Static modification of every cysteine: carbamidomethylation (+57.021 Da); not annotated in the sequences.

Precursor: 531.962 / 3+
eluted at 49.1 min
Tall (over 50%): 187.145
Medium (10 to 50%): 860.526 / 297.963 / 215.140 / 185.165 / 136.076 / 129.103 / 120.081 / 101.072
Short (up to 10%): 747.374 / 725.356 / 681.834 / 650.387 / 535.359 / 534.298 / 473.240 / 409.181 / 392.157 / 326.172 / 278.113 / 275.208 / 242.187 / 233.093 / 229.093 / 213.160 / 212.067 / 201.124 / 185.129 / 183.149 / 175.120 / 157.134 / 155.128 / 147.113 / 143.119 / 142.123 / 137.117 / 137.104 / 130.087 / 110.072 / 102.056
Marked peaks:
* 147.11 = y1
* 275.21 = y2
* 535.36 = y4
* 650.39 = y5
* 860.53 = y7
* 215.14 = b2
* 129.10 = y1-H2O
* 130.09 = y1-NH3
* 187.15 = a2
* 229.09 = NN internal
* 242.19 = LK internal
* 278.11 = YN internal
* 326.17 = PID internal
* 392.16 = YNN internal
* 473.24 = PIDF internal
* 101.07 = imm. Q
* 120.08 = imm. F
* 136.08 = imm. Y
Possible sequences:
1. TLYNNQPIDFLKK (confidence 99%)
Formula: C74H116N18O21 | Calculated monoisotopic mass: 1592.8562 Da | Matched intensity: 66% | Bonds covered: 6 of 12 | Source protein: Bleomycin hydrolase (BLMH, Q13867) | Precursor neutral mass: 1592.864 Da | Order not fixed by the main ion series: T1-L2, Y3-Q6, P7-I8, F10-L11

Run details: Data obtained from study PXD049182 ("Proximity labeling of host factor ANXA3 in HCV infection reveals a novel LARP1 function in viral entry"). The sample: organism: Homo sapiens; hepatitis C virus; strain: Huh7.5; material: cell lysate streptavidin pull-down; extract: biotinylated proteins, streptavidin enrichment, in-gel trypsin digest. Proteins were cut into peptides with trypsin. These are HCD spectra acquired on Q Exactive.